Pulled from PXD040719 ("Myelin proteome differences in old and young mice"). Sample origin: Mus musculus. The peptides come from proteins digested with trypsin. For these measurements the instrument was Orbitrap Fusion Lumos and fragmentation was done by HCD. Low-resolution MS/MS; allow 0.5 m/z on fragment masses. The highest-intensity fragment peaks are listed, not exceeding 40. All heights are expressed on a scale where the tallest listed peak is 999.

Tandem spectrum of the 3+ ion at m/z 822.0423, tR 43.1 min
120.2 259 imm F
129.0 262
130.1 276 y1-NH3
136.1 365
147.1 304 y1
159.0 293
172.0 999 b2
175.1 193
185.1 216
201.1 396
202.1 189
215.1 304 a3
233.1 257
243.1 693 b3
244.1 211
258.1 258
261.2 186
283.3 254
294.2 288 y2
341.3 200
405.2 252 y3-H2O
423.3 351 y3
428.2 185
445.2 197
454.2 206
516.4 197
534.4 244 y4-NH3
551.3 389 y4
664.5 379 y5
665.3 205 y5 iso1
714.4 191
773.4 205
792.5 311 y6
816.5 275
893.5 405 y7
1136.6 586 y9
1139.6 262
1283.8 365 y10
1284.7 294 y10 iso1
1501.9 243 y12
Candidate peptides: {"[Carbamyl]-AGAEGSSNVFSMFDQTQIQEFK": 0.80}
Neutral mass: 2463.105 Da